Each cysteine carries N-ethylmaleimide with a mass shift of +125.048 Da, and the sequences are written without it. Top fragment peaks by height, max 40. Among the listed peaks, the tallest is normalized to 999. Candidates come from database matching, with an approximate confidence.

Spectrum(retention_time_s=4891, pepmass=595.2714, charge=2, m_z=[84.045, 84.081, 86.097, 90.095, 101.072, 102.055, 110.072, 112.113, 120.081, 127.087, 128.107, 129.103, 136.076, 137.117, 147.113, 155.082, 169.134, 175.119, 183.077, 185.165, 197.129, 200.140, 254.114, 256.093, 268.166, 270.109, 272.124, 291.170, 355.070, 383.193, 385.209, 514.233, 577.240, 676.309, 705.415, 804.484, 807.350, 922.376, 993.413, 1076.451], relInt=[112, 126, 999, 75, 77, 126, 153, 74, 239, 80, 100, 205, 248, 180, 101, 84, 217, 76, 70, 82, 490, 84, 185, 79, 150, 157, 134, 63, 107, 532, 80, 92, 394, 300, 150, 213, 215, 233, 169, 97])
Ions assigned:
ion	m/z
y1	175.119
y4	577.240
y5	676.309
y6	807.350
y7	922.376
y8	993.413
b2	197.129
b3	268.166
b4	383.193
b5	514.233
a1	112.113
a2	169.134
imm. L/I	86.097
Best hit: [Delta:H(2)C(2)]-LGADMVSCSR [highly likely, 85%]
Bond coverage: 6 of 9 | Source protein: GH11341p (Rpn5, Q9V3Z4) | Position in protein: 56-65 | Organism: Drosophila melanogaster

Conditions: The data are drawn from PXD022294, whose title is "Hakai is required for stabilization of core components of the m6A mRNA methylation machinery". Organism of origin: Drosophila melanogaster. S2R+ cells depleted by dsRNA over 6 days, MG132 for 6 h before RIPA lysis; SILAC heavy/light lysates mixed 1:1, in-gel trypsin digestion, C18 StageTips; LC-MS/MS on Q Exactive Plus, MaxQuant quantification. Conditions of this sample: strain: S2R+; material: cells; silac mix: Hakai knockdown (heavy) vs lacZ control knockdown (light), forward. Digestion of the proteins employed trypsin. Fragmentation by HCD; spectra measured on Q Exactive Plus.